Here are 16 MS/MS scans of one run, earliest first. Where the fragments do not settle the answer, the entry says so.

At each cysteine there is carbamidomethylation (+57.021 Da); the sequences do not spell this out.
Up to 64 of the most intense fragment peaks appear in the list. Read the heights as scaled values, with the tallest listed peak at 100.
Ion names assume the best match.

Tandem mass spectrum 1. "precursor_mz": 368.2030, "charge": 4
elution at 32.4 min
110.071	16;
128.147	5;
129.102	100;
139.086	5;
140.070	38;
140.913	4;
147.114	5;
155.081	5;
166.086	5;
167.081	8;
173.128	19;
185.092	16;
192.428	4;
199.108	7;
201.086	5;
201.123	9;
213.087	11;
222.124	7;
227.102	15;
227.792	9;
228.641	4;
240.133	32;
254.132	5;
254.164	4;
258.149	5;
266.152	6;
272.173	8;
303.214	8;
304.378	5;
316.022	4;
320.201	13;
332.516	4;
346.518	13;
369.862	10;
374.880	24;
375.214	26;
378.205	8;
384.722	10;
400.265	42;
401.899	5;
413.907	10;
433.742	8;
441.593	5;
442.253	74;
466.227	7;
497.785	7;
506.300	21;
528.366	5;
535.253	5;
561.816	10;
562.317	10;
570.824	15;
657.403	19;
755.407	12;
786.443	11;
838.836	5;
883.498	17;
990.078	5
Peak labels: 129.102 y1-H2O, 147.114 y1, 213.087 b2-H2O, 303.214 y2, 320.201 y5-H2O²⁺, 384.722 y6-H2O²⁺, 400.265 y3, 413.907 y10³⁺, 433.742 y7-NH3²⁺, 442.253 y7²⁺, 497.785 y8-NH3²⁺, 506.300 y8²⁺, 528.366 y4, 561.816 y9-H2O²⁺, 562.317 y9-H2O²⁺ isotope, 570.824 y9²⁺, 657.403 y5, 786.443 y6, 883.498 y7
Peptide: ETVEKPEEKPRK (high)

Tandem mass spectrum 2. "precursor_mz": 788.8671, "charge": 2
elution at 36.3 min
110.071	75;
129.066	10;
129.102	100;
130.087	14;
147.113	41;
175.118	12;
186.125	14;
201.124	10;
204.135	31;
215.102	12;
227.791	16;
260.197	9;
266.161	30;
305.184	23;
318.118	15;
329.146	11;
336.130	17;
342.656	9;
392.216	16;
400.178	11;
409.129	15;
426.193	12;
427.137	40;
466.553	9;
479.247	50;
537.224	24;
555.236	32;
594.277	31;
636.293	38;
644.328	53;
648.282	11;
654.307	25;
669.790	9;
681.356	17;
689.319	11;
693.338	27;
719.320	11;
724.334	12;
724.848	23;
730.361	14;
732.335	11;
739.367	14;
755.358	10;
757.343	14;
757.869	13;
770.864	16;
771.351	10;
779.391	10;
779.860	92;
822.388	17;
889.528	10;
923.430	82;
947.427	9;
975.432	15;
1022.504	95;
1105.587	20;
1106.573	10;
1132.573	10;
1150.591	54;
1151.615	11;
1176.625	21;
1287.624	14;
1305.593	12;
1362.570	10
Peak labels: 110.071 imm H, 129.102 y1-H2O, 130.087 y1-NH3, 147.113 y1, 186.125 y2-H2O, 201.124 internal VT, 204.135 y2, 215.102 internal VD, 266.161 internal HK, 305.184 y3, 392.216 y4, 409.129 b3-H2O, 426.193 internal CHK, 427.137 b3, 479.247 y5, 537.224 b4-H2O, 555.236 b4, 594.277 y6, 636.293 b5-H2O, 644.328 y12²⁺, 654.307 b5, 693.338 y7, 724.334 y13²⁺, 755.358 b6, 779.860 p-H2O²⁺, 822.388 y8, 923.430 y9, 1022.504 y10, 1132.573 y11-H2O, 1150.591 y11
Peptide: ECHKVTEVDSSTGK (high)

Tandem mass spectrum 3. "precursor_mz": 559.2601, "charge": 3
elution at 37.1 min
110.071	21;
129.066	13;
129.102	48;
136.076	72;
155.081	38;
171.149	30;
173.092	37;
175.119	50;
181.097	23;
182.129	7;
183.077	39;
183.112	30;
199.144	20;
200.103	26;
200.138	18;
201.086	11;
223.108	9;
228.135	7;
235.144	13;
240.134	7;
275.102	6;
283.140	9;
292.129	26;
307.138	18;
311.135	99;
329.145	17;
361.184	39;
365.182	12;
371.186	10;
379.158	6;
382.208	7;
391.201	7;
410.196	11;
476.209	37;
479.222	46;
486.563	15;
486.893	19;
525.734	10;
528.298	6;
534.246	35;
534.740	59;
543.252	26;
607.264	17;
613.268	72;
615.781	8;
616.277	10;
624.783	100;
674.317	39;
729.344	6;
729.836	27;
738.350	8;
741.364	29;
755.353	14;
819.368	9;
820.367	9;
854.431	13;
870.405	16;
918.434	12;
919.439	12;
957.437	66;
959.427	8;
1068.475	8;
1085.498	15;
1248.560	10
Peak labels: 110.071 imm H, 136.076 imm Y, 173.092 a2, 175.119 y1, 181.097 y3²⁺, 183.077 b2-H2O, 200.103 internal AQ, 200.138 internal QV-CO, 201.086 b2, 228.135 internal QV, 292.129 internal YQ, 307.138 y5²⁺, 311.135 b3-H2O, 329.145 b3, 361.184 y3, 371.186 y6²⁺, 379.158 internal YQS, 476.209 y4, 479.222 y8²⁺, 534.246 y9-H2O²⁺, 534.740 y9-NH3²⁺, 543.252 y9²⁺, 613.268 y5, 615.781 y10-H2O²⁺, 624.783 y10²⁺, 674.317 y11²⁺, 729.344 y12-H2O²⁺, 729.836 y12-NH3²⁺, 738.350 y12²⁺, 741.364 y6, 870.405 y7, 957.437 y8, 1068.475 y9-NH3, 1085.498 y9, 1248.560 y10
Peptide: EAQVYQSEKHDADR (high)

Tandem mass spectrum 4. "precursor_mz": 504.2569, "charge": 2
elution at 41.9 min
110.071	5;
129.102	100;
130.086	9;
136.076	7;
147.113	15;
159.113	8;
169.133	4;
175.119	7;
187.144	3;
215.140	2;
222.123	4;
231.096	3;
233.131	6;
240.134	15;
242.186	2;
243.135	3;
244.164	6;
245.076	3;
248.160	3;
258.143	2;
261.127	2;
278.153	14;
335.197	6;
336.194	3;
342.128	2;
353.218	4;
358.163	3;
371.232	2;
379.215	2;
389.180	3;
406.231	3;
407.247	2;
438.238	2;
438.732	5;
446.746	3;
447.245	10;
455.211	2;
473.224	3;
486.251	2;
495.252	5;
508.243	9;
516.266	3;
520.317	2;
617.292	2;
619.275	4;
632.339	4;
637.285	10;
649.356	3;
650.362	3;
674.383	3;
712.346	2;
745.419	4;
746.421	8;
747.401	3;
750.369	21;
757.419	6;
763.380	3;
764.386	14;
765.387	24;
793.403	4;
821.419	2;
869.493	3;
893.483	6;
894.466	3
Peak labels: 129.102 y1-H2O, 130.086 y1-NH3, 147.113 y1, 240.134 b2-H2O, 258.143 b2, 261.127 y2-NH3, 278.153 y2, 353.218 b3-H2O, 371.232 b3, 389.180 y3-H2O, 473.224 internal LETE, 495.252 p-H2O²⁺, 508.243 y4, 619.275 y5-H2O, 637.285 y5, 712.346 b6-H2O, 750.369 y6
Peptide: EKLETEMK (high)

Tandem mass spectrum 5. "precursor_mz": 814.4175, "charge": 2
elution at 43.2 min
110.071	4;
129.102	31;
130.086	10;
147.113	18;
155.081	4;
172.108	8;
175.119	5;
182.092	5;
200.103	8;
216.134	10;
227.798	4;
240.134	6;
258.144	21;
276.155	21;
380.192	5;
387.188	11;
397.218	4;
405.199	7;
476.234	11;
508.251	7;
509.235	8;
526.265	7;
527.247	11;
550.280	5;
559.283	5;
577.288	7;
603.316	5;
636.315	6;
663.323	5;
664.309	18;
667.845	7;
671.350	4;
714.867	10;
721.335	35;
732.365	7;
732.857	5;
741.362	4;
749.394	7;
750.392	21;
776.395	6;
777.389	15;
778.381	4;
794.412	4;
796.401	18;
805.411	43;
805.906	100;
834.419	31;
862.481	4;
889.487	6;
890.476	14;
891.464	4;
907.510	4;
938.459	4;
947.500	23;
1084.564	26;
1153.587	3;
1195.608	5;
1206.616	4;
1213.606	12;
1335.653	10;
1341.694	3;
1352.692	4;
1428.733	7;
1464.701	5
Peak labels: 110.071 imm H, 129.102 y1-H2O, 130.086 y1-NH3, 147.113 y1, 172.108 a2, 182.092 b2-H2O, 200.103 b2, 216.134 internal SK, 258.144 y2-H2O, 276.155 y2, 380.192 internal EHL, 387.188 y3-H2O, 397.218 b4-H2O, 405.199 y3, 476.234 y4, 526.265 b5-H2O, 527.247 b5-NH3, 577.288 y5, 603.316 b12-H2O²⁺, 663.323 b6-H2O, 664.309 y6, 667.845 b13-H2O²⁺, 671.350 y12²⁺, 714.867 y13²⁺, 721.335 y7, 732.365 b14-H2O²⁺, 732.857 b14-NH3²⁺, 741.362 b14²⁺, 750.392 y14²⁺, 776.395 b7-H2O, 777.389 b7-NH3, 794.412 b7, 805.411 p-H2O²⁺, 805.906 p-NH3²⁺, 834.419 y8, 889.487 b8-H2O, 890.476 b8-NH3, 907.510 b8, 947.500 y9, 1084.564 y10, 1195.608 y11-H2O, 1206.616 b12-NH3, 1213.606 y11, 1335.653 b13-NH3, 1341.694 y12, 1352.692 b13, 1428.733 y13, 1464.701 b14-NH3
Peptide: QASKEHLLGSTAEEK (high)

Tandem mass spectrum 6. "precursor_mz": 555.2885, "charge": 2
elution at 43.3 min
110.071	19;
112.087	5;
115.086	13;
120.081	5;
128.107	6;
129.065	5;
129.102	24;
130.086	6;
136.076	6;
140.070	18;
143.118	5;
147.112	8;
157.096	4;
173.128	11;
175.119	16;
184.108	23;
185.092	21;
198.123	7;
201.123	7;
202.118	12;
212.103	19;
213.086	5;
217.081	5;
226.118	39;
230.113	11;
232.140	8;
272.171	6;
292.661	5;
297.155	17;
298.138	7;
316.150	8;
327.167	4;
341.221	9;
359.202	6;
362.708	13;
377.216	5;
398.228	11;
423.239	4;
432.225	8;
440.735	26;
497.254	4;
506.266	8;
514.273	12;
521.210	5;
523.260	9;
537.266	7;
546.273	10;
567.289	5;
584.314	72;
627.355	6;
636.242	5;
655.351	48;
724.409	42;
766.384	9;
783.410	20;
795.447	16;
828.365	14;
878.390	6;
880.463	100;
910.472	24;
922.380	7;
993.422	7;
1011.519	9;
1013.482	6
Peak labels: 112.087 imm R-NH3, 157.096 internal SP-CO, 175.119 y1, 185.092 internal SP, 198.123 internal PQ-CO, 202.118 a2, 212.103 b2-H2O, 213.086 b2-NH3, 226.118 internal PQ, 230.113 b2, 272.171 y2, 292.661 y5²⁺, 297.155 internal PQA, 327.167 b3, 359.202 y3, 432.225 y8-NH3²⁺, 440.735 y8²⁺, 567.289 y5-NH3, 584.314 y5, 655.351 y6, 766.384 y7-NH3, 783.410 y7, 880.463 y8
Peptide: QTPQAPQSPR (high)

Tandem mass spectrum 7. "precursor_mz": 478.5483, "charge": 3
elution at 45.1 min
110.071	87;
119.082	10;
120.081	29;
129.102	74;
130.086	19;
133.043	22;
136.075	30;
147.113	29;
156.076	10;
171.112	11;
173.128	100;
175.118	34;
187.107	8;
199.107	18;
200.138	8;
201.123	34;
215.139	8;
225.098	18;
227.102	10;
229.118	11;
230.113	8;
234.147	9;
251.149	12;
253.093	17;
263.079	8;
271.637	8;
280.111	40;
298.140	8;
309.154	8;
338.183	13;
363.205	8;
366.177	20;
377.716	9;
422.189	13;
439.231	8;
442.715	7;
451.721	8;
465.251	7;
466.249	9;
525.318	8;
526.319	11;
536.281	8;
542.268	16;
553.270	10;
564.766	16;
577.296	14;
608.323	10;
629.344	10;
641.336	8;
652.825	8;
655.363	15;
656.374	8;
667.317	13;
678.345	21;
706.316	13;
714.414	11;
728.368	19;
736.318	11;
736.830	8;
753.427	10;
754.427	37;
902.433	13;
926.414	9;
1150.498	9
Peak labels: 133.043 imm C(cam), 175.118 y1, 215.139 a2, 442.715 y8-H2O²⁺, 451.721 y8²⁺, 902.433 y8
Peptide: IECESPNNDLSR (low)

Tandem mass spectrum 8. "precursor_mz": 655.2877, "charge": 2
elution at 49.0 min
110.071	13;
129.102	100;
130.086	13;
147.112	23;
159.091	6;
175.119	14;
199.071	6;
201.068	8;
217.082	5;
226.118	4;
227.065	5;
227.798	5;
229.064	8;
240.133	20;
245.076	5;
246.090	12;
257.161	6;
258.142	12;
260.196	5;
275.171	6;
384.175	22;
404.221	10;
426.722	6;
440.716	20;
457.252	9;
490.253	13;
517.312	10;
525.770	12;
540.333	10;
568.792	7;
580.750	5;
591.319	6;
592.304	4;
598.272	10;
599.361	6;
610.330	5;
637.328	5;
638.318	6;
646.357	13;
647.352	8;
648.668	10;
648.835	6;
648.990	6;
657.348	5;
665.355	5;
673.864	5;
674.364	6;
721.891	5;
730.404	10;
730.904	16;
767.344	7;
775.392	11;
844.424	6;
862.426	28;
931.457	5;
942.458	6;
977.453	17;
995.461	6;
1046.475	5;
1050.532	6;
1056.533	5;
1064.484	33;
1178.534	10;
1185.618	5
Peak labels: 175.119 y1, 229.064 b2-NH3, 246.090 b2, 404.221 y3, 517.312 y4, 646.357 y5, 775.392 y6, 862.426 y7, 977.453 y8, 1046.475 y9-H2O, 1064.484 y9, 1178.534 y10
Peptide: MNSDSEELTQR (high)

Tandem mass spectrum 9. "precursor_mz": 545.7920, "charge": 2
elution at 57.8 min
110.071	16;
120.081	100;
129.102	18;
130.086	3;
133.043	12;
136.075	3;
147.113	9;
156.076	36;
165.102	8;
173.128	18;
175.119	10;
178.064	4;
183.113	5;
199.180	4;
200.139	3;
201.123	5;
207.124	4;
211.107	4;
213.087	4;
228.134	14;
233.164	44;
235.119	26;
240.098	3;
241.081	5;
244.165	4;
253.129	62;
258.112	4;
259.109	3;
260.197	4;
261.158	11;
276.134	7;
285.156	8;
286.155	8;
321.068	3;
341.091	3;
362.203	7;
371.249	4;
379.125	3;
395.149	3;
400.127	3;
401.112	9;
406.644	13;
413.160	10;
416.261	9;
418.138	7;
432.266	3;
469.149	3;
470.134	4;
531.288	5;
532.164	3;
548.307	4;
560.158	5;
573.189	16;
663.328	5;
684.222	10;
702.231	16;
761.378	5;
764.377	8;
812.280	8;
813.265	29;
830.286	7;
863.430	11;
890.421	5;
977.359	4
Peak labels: 129.102 y1-H2O, 130.086 y1-NH3, 147.113 y1, 200.139 a2, 211.107 b2-NH3, 228.134 b2, 261.158 y2, 362.203 y3, 548.307 y5, 663.328 y6, 764.377 y7
Peptide: LNVTDSVTNK (fairly high)

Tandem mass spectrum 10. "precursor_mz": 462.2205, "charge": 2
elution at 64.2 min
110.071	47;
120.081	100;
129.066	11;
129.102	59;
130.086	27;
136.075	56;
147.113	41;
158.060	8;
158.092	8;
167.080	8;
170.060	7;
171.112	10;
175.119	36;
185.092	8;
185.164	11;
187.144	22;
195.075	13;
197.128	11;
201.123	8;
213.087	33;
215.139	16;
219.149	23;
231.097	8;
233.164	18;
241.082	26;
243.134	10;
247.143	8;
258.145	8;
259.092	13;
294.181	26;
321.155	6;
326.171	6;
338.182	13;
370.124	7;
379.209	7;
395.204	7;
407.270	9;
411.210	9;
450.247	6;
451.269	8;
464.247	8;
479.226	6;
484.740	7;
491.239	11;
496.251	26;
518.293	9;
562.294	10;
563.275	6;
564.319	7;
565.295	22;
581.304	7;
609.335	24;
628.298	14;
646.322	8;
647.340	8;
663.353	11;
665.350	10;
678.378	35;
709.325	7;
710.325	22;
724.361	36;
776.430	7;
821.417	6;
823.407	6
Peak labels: 120.081 imm F, 129.102 y1-H2O, 130.086 y1-NH3, 147.113 y1, 231.097 a2, 241.082 b2-H2O, 259.092 b2, 294.181 y2, 370.124 b3-H2O, 518.293 y4-H2O, 647.340 y5-H2O, 665.350 y5
Peptide: EEEELFK (high)

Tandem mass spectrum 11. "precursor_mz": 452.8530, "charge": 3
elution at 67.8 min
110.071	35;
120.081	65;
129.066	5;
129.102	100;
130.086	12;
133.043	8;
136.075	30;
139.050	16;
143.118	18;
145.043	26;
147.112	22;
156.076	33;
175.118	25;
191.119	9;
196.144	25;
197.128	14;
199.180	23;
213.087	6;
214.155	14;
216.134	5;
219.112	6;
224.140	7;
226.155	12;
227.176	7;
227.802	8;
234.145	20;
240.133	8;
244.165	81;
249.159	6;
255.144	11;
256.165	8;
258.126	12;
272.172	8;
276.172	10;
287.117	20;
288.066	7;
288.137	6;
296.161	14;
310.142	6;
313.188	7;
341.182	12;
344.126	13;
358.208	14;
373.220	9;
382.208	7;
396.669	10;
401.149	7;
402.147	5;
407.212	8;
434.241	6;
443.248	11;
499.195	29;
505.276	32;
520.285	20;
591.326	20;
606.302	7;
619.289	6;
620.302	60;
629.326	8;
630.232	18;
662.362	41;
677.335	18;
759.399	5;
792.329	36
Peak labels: 110.071 imm H, 120.081 imm F, 133.043 a1, 175.118 y1, 310.142 y4²⁺, 619.289 y4
Peptide: CFDDTVHCFR (low)
Another precursor seems to contribute: QLAAFTPR/2 at m/z 452.25, with 272.172 y2, 313.188 b3, 373.220 y3, 520.285 y4, 591.326 y5, 662.362 y6

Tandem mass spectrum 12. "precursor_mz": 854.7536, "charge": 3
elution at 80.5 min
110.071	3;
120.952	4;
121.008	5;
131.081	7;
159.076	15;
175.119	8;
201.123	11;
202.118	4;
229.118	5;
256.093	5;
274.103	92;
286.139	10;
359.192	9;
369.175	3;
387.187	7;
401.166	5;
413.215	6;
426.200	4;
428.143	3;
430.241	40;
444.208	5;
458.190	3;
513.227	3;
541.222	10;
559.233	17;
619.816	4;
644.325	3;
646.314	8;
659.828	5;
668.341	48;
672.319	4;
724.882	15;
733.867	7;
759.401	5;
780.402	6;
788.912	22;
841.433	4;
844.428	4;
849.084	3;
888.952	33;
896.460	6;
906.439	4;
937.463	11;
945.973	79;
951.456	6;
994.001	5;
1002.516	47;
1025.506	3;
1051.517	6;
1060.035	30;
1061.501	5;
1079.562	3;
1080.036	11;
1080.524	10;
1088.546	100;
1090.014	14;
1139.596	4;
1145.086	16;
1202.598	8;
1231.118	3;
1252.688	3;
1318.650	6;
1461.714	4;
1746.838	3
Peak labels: 110.071 imm H, 131.081 a2, 159.076 b2, 175.119 y1, 201.123 internal LS, 229.118 internal DL, 256.093 b3-H2O, 274.103 b3, 286.139 internal GDL, 359.192 a4, 369.175 b4-H2O, 387.187 b4, 401.166 internal DLGD, 413.215 y4-NH3, 426.200 b5-H2O, 430.241 y4, 444.208 b5, 541.222 b6-H2O, 559.233 b6, 619.816 y11²⁺, 644.325 a7, 646.314 y6, 659.828 y12-NH3²⁺, 668.341 y12²⁺, 672.319 b7, 724.882 y13²⁺, 759.401 y7, 780.402 y14-NH3²⁺, 788.912 y14²⁺, 844.428 y15-H2O²⁺, 849.084 p-NH3³⁺, 888.952 y16²⁺, 896.460 y8, 937.463 y17-NH3²⁺, 945.973 y17²⁺, 994.001 y18-NH3²⁺, 1002.516 y18²⁺, 1025.506 y9, 1051.517 y19-NH3²⁺, 1060.035 y19²⁺, 1080.036 y20-NH3²⁺, 1088.546 y20²⁺, 1145.086 y21²⁺, 1202.598 y22²⁺, 1318.650 y12-NH3
Peptide: TGDLGDINAEQLPGREHLSEPGTR (high)

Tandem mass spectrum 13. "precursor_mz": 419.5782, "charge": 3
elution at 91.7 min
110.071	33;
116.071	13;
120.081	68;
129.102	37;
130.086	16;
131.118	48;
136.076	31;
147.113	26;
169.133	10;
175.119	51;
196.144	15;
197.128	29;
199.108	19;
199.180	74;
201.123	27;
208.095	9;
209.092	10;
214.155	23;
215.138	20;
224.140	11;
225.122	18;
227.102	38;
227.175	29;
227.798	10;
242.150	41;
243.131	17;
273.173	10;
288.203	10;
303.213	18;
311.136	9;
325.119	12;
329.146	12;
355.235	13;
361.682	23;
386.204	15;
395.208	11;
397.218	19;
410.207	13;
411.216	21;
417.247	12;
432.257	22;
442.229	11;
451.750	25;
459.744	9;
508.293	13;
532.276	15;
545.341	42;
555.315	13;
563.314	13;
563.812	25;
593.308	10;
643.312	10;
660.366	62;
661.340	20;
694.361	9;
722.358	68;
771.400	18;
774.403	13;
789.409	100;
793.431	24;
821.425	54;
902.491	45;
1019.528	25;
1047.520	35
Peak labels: 129.102 y1-H2O, 130.086 y1-NH3, 147.113 y1, 214.155 a2, 224.140 b2-H2O, 225.122 b2-NH3, 242.150 b2, 273.173 y4²⁺, 303.213 y2, 355.235 b3, 386.204 y6-H2O²⁺, 395.208 y6²⁺, 432.257 y3, 451.750 y7²⁺, 508.293 y8²⁺, 545.341 y4, 563.314 y9-H2O²⁺, 563.812 y9-NH3²⁺, 660.366 y5, 771.400 y6-H2O, 789.409 y6, 902.491 y7
Peptide: LQLLEDLERK (high)

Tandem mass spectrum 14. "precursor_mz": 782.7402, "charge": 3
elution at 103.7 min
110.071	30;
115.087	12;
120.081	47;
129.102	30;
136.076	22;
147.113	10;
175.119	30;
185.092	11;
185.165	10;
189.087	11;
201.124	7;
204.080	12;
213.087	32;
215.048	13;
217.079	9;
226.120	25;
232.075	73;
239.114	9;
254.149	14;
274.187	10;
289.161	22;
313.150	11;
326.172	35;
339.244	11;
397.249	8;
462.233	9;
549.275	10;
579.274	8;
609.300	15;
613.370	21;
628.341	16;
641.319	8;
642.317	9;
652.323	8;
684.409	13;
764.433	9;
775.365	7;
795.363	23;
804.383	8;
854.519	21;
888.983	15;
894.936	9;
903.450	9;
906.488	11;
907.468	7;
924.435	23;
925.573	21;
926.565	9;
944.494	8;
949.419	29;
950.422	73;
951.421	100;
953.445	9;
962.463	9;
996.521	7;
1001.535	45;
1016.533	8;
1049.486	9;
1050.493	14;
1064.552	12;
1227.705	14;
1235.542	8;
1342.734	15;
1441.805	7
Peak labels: 120.081 imm F, 175.119 y1, 204.080 a2, 232.075 b2, 274.187 y2, 313.150 internal PQS, 613.370 y5, 684.409 y6, 775.365 b15²⁺, 804.383 b7, 854.519 y8, 888.983 y17²⁺, 944.494 y18-NH3²⁺, 1001.535 y19²⁺, 1227.705 y12, 1342.734 y13, 1441.805 y14
Peptide: ACIPQSFTVDSSKAGLAPLEVR (high)

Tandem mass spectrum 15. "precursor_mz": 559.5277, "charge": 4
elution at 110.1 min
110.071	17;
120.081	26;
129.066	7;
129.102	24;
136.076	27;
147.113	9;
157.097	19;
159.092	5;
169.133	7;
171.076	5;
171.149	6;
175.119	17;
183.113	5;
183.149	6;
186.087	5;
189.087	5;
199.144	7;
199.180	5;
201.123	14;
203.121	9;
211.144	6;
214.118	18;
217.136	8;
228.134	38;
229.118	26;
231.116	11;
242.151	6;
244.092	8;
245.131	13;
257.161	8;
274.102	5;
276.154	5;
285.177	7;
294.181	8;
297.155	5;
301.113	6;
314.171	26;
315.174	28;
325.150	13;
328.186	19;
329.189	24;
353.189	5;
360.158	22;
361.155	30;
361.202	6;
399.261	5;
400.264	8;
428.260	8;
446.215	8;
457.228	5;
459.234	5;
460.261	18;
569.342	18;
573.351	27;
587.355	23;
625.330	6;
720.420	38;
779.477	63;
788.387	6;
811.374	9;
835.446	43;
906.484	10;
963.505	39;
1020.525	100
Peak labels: 110.071 imm H, 120.081 imm F, 129.102 y1-H2O, 147.113 y1, 159.092 imm W, 189.087 a2, 274.102 b3, 276.154 y2, 811.374 y6
Peptide: TDGALLVNAM[Oxidation]FFKPHWDEK (low)

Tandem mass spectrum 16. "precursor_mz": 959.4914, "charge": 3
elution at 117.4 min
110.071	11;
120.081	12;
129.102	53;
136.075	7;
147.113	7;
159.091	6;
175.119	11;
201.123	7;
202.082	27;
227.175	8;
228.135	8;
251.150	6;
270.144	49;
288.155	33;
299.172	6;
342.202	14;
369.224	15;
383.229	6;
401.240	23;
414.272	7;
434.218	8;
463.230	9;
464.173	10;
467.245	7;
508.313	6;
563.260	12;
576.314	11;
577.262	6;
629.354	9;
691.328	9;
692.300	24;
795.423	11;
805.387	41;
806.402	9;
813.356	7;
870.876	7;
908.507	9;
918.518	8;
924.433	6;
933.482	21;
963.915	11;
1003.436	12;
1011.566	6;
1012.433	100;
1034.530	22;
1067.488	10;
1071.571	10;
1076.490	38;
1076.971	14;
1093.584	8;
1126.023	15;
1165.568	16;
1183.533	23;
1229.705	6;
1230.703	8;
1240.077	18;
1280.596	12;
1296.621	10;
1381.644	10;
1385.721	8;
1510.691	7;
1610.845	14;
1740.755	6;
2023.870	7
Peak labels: 110.071 imm H, 120.081 imm F, 129.102 y1-H2O, 136.075 imm Y, 147.113 y1, 202.082 b2, 464.173 b4, 508.313 y4, 577.262 b5, 795.423 y7, 908.507 y8, 1071.571 y9, 1093.584 y19²⁺, 1610.845 y14
Peptide: SNFDLNPDLHLPAENKYIATDFTLK (fairly high)
Another precursor seems to contribute: SSILLDVKPWDDETDMTKLEECVR/3 at m/z 960.46, with 175.119 y1, 288.155 b3, 401.240 b4, 434.218 y3, 563.260 y4, 629.354 b6, 692.300 y5, 805.387 y6, 933.482 y7, 1034.530 y8, 1165.568 y9, 1280.596 y10, 1381.644 y11, 1510.691 y12, 2023.870 y16

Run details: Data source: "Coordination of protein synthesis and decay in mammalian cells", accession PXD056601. The analysed material came from Mus musculus. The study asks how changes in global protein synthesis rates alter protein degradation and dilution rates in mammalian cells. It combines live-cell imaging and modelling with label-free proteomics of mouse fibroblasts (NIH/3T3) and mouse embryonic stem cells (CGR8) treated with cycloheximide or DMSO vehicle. The protein sample was treated with trypsin for digestion. Spectra were acquired by HCD fragmentation; the instrument was Orbitrap Exploris 480.